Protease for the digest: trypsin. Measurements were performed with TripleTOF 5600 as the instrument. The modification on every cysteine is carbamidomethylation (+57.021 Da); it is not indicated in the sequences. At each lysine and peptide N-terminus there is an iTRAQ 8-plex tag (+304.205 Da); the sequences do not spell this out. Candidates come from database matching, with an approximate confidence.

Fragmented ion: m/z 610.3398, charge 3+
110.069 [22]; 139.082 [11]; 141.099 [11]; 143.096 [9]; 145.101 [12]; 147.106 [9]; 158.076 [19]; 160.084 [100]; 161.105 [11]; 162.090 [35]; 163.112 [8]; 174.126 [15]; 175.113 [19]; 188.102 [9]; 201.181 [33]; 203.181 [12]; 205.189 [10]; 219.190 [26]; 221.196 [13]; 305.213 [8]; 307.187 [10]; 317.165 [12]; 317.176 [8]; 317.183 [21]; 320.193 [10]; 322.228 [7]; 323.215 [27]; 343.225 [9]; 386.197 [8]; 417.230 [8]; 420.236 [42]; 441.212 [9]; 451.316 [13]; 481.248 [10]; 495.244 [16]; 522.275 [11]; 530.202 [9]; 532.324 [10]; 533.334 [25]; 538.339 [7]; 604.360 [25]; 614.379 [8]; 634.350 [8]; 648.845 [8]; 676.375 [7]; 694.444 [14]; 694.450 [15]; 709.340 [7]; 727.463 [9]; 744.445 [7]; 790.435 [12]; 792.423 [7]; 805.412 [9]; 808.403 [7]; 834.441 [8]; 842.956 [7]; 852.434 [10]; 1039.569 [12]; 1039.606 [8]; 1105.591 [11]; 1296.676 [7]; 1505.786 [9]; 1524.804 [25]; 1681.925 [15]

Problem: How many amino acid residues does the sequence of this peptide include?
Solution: 10 amino acid residues.

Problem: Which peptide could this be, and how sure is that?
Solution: DIAWTEDSKR
Confidence in the match: 98%
Lower-ranked matches: -

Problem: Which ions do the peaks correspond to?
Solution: 420.236 b1 | 604.360 b3 | 533.334 b2 | 694.450 y3 | 1039.569 y6 | 790.435 b4 | 305.213 tag ion | 648.845 y8^2+ | 1296.676 y8

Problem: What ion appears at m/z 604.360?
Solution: The peak at m/z 604.360 comes from b3, that is, the first 3 residues (DIA), charge 1+.